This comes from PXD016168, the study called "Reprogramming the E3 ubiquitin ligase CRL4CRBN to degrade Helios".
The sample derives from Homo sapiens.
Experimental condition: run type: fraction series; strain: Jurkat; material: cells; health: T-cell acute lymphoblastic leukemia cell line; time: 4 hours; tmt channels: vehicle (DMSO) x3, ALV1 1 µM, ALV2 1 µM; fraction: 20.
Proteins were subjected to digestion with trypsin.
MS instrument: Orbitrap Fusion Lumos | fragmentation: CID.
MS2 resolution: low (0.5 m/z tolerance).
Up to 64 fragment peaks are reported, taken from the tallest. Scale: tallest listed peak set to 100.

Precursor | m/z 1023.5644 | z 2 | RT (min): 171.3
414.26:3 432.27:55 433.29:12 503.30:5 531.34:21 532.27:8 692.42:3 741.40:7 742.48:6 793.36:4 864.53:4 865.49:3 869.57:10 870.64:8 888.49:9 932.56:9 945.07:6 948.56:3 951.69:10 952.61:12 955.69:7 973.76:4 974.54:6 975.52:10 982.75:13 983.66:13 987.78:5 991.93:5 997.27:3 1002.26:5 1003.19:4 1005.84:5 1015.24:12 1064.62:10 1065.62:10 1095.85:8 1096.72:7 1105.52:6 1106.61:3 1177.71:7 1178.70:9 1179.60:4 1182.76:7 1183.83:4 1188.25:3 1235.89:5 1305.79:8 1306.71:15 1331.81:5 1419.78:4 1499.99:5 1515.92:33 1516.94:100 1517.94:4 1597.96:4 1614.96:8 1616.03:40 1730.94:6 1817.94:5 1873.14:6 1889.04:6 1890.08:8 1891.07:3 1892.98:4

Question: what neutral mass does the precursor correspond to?
2045.114 Da; that is (m/z − 1.00728) times 2.

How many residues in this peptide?
Length: 16 residues.

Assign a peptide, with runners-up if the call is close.
* (+229.16)-SDVPIQLLSATNQFQR - confident, 99%

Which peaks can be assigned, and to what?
{"414.26": "b2-H2O", "432.27": "b2", "503.30": "a3", "531.34": "b3", "532.27": "b3 13C", "692.42": "y5", "741.40": "b5", "793.36": "y6", "864.53": "y7", "869.57": "b6", "951.69": "y8", "982.75": "b7", "1064.62": "y9", "1095.85": "b8", "1096.72": "b8 13C", "1177.71": "y10", "1182.76": "b9", "1183.83": "b9 13C", "1235.89": "b10-H2O", "1305.79": "y11", "1515.92": "y13", "1597.96": "y14-NH3", "1614.96": "y14"}

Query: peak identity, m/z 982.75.
m/z 982.75 is b7: the first 7 residues (SDVPIQL), charge 1+.